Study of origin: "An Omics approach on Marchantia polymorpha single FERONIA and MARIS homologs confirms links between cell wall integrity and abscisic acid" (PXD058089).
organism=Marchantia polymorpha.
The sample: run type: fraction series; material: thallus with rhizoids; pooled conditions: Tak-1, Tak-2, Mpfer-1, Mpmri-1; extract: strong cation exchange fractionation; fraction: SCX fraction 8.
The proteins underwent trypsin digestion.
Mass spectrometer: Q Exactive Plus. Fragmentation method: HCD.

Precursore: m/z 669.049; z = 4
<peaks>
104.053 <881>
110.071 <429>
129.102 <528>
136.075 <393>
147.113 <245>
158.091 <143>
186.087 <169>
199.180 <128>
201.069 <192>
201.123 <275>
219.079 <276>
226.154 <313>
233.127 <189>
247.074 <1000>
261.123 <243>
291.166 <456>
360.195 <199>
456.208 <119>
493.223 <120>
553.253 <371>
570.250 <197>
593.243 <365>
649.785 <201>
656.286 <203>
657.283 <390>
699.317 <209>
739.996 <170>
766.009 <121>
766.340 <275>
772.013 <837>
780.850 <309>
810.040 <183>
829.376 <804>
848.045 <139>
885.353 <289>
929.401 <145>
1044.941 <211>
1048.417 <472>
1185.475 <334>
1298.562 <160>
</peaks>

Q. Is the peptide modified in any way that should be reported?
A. No modifications to list.

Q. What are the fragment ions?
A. y1+ +K (147.113) | y3+ +GS (291.166) | y5+ +SD (493.223) | y6+ +Y (656.286) | y8+ +ND (885.353) | y9+ +Y (1048.417) | y10+ +H (1185.475) | y10++ (593.243) | y11+ +L (1298.562) | y11++ (649.785) | y12++ +V (699.317) | y13++ +Y (780.850) | y14++ +P (829.376) | y14+++ (553.253) | y18++ (1044.941) | y20+++ +PK (772.013) | y22+++ +DI (848.045) | b2+ +MD (247.074) | b8+ (929.401) | y1-H2O+ (129.102) | a2+ (219.079) | internal PK (226.154) | internal PY-CO (233.127) | internal PY (261.123) | internal PKDD (456.208) | internal PKDDN (570.250) | internal PKDDNS (657.283) | imm(M) (104.053) | imm(H) (110.071) | imm(Y) (136.075)

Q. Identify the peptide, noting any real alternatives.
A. MDIPKDDNSPYVLHYNDYSDGSK
Confidence: 0.99

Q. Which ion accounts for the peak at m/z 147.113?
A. m/z 147.113 is assigned as y1+, that is, the last residue (K), charge 1+.

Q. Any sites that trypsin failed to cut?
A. n = 1; after K5.

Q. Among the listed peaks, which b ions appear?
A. b2 and b8.